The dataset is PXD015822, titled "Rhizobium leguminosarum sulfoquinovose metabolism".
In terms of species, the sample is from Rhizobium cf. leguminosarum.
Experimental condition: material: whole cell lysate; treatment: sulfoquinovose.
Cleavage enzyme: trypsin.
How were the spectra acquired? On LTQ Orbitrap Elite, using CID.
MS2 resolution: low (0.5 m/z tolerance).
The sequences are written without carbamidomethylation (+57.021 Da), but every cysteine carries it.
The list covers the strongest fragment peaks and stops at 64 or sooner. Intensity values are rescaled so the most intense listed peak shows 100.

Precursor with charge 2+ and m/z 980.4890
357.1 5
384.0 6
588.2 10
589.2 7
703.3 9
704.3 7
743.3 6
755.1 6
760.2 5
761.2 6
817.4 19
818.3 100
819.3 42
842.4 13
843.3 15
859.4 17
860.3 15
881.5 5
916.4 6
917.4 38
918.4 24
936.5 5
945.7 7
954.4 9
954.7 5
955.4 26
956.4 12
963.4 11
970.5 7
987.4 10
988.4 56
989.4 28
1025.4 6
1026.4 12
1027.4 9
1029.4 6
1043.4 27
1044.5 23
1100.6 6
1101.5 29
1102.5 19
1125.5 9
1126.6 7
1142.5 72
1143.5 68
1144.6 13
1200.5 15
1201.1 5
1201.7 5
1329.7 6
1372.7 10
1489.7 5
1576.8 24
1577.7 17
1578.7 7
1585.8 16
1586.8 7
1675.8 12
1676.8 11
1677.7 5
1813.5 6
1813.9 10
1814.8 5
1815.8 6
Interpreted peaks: 588.2 (y6) | 703.3 (y7) | 818.3 (y8) | 917.4 (y9) | 988.4 (y10) | 1101.5 (y11) | 1200.5 (y12) | 1329.7 (y13) | 1489.7 (y14) | 1576.8 (y15) | 1675.8 (y16) | 760.2 (b7) | 859.4 (b8) | 1043.4 (b10) | 1142.5 (b11) | 1372.7 (b13) | 1585.8 (b16) | 1813.9 (b18) | 357.1 (y3-H2O) | 970.5 (y10-H2O) | 743.3 (b7-NH3) | 842.4 (b8-NH3) | 954.4 (b9-H2O) | 955.4 (b9-NH3) | 1025.4 (b10-H2O) | 1026.4 (b10-NH3) | 1125.5 (b11-NH3) | 819.3 (y8 M+1) | 918.4 (y9 M+1) | 956.4 (b9-NH3 M+1) | 989.4 (y10 M+1) | 1027.4 (b10-NH3 M+1) | 1102.5 (y11 M+1) | 1126.6 (b11-NH3 M+1) | 1577.7 (y15 M+1) | 1586.8 (b16 M+1) | 1676.8 (y16 M+1) | 1814.8 (b18 M+1)
Peptide matches:
1. NAVVSCEVIAVN[Deamidated]DGGVEVK, 80%
2. another sequence or form, 20%
Measured neutral mass: 1958.963 Da